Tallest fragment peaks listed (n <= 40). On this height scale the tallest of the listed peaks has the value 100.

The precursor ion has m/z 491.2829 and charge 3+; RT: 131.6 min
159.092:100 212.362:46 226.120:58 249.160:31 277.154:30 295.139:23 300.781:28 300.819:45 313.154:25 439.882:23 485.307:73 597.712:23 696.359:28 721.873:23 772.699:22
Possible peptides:
1. LYVPQSLWPQIK, tentative, 60%
Observed mass: 1470.827 Da
Ion assignments:
159.092 100 immonium W
212.362 46 n/a
226.120 58 internal PQ
249.160 31 a2
277.154 30 b2
295.139 23 n/a
300.781 28 n/a
300.819 45 n/a
313.154 25 n/a
439.882 23 n/a
485.307 73 y4
597.712 23 n/a
696.359 28 n/a
721.873 23 n/a
772.699 22 n/a

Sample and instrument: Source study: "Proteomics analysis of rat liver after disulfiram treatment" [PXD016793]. organism=Rattus norvegicus. Sample conditions: strain: Sprague-Dawley; material: liver; treatment: none (standard diet alone); dose: 0 mg/kg body weight; medium: standard diet; time: 12 weeks. Digestion: trypsin. Instrument and fragmentation method: Q Exactive, HCD.